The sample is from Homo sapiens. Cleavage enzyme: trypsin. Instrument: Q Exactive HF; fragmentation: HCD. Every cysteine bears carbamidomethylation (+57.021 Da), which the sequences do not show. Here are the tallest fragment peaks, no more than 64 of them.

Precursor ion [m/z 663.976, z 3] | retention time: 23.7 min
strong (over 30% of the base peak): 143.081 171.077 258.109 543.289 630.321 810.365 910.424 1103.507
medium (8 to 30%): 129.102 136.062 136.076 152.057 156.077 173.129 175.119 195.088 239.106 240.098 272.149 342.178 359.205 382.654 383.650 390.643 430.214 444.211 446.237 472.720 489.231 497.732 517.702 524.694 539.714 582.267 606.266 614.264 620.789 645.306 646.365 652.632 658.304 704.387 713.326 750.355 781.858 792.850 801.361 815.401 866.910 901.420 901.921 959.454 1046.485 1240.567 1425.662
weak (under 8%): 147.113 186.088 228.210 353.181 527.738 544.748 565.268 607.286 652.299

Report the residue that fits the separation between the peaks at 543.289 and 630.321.
Gap: 87.032 | Match: serine (S) | Residue mass: 87.032

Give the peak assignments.
171.077 -> b1, 543.289 -> y5, 910.424 -> y19++, 630.321 -> y6, 1103.507 -> y12, 810.365 -> y17++, 258.109 -> b2, 143.081 -> a1, 815.401 -> y8, 1046.485 -> y11, 959.454 -> y10, 240.098 -> b2-H2O, 175.119 -> y1, 866.910 -> y18++, 901.921 -> y19-NH3++, 781.858 -> y16++, 713.326 -> y15++, 1240.567 -> y13, 901.420 -> y19-H2O++, 750.355 -> b7, 658.304 -> prec-NH3+++, 359.205 -> y3, 472.720 -> b9++, 272.149 -> y5++, 620.789 -> y13++, 444.211 -> b8++, 342.178 -> y3-NH3, 195.088 -> internal GH, 801.361 -> y17-H2O++, 446.237 -> y4, 544.748 -> b11++, 607.286 -> y19+++, 353.181 -> b3-H2O, 565.268 -> b5, 186.088 -> internal GQ

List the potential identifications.
[Acetyl]-QSLGHGQHGSGSGQSPSPSR
Probability correct: 90%